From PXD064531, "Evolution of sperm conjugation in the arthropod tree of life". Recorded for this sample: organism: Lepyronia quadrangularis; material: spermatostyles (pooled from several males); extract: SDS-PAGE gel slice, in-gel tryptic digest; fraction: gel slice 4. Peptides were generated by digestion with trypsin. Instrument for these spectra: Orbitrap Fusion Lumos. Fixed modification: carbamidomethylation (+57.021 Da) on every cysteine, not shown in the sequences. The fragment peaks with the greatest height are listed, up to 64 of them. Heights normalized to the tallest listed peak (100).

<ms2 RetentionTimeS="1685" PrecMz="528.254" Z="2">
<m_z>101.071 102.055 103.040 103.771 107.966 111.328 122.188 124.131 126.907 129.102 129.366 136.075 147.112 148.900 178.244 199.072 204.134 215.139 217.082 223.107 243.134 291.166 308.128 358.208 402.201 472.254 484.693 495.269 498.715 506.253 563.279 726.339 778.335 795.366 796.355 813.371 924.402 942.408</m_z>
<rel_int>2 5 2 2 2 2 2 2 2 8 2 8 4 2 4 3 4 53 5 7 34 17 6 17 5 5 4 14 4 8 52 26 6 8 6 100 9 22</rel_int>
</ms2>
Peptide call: LESYGSQSGK
P(correct): 50%
Competing matches: IESYGSQSGK, probability 50%
Interpreted peaks for the first candidate: 147.11 -> y(1) | 204.13 -> y(2) | 291.17 -> y(3) | 506.25 -> y(5) | 563.28 -> y(6) | 726.34 -> y(7) | 813.37 -> y(8) | 942.41 -> y(9) | 243.13 -> b(2) | 129.10 -> y(1)-H2O | 402.20 -> y(4)-NH3 | 795.37 -> y(8)-H2O | 796.36 -> y(8)-NH3 | 924.40 -> y(9)-H2O | 215.14 -> a(2) | 199.07 -> internal ES-H2O | 217.08 -> internal ES | 101.07 -> immonium Q | 102.06 -> immonium E | 136.08 -> immonium Y